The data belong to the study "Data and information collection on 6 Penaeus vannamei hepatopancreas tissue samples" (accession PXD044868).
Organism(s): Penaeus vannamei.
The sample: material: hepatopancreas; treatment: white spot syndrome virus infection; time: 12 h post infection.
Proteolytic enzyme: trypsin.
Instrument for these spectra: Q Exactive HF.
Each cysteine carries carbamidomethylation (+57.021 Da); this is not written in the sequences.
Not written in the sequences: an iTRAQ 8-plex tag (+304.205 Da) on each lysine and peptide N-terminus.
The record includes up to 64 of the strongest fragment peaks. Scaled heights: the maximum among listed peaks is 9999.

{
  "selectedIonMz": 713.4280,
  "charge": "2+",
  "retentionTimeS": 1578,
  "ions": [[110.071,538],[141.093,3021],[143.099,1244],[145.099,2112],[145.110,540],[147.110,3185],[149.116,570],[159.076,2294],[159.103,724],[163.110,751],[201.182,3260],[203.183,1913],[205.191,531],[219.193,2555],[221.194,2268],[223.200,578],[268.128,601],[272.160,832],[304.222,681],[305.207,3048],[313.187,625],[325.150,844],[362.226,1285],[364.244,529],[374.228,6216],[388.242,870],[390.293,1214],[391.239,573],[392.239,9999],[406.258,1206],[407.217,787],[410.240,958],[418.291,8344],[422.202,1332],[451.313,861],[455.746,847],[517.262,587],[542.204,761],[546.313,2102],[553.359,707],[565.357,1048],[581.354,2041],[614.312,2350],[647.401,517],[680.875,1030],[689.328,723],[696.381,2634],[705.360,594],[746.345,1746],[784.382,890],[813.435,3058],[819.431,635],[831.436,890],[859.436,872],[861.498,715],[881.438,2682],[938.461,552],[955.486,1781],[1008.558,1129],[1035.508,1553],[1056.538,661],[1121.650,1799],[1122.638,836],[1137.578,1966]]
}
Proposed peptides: {"ITQVDNK": "85%"}
Chemical formula: C48[13C]14H108N16[15N]2O19
Calculated mass: 1424.8449 Da
Matched intensity: 13%
Backbone bonds with an ion: 4 of 6
Organism: Penaeus vannamei
Peak assignments: b(1) at 418.291; a(1) at 390.293; y(6) at 1008.558; y(2) at 565.357; y(1) at 451.313; b(5) at 861.498; b(3) at 647.401